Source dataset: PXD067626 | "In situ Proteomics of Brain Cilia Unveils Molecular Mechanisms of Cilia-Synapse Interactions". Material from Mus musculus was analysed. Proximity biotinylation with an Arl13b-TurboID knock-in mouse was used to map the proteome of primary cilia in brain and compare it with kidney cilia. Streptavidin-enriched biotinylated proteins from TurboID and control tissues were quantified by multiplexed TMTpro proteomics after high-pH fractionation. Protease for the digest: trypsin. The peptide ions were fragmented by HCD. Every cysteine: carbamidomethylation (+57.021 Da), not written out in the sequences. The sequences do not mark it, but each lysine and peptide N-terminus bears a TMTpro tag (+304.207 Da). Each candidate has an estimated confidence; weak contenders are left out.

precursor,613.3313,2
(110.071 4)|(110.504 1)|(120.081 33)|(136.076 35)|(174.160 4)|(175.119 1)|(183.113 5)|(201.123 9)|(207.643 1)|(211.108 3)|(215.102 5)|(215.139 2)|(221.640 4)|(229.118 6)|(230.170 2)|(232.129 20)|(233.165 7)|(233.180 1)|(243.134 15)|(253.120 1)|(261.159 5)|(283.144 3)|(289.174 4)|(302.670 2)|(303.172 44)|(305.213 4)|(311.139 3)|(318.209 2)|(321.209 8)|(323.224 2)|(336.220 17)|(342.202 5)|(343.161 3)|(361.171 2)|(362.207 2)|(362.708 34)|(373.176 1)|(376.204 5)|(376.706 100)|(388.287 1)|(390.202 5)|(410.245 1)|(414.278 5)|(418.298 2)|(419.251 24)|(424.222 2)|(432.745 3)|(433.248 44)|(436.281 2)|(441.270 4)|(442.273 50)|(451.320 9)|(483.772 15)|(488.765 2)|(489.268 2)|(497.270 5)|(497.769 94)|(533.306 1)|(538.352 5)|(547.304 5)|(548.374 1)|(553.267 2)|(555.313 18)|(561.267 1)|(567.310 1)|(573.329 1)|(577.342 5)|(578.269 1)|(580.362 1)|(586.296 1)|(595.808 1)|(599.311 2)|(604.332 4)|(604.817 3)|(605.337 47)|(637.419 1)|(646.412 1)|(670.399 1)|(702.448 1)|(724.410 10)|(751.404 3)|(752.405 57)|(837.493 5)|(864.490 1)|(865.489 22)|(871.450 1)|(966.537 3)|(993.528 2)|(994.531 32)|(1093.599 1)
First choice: HYFIEVN
Estimated probability: 98%
Explained intensity: 61%; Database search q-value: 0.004; Measured neutral mass: 1224.648 Da; Cleavage: one end was not made by the enzyme; Residues the ladder does not order: none
Peak assignments:
110.071 → imm(H)
120.081 → imm(F)
136.076 → imm(Y)
201.123 → internal EV-CO
211.108 → internal EV-H2O
215.102 → y2-NH3
215.139 → internal IE-CO
229.118 → internal EV
232.129 → y2
233.165 → internal FI-CO
243.134 → internal IE
261.159 → internal FI
283.144 → internal YF-CO
305.213 → cleaved tag
311.139 → internal YF
342.202 → internal IEV
343.161 → y3-H2O
361.171 → y3
390.202 → internal FIE
414.278 → a1
424.222 → internal YFI
433.248 → b4^2+
442.273 → b1
488.765 → b5-H2O^2+
489.268 → internal FIEV
497.769 → b5^2+
547.304 → b6^2+
553.267 → internal YFIE
577.342 → a2
604.817 → p-NH3^2+
605.337 → b2
724.410 → a3
752.405 → b3
837.493 → a4
865.489 → b4
966.537 → a5
994.531 → b5
1093.599 → b6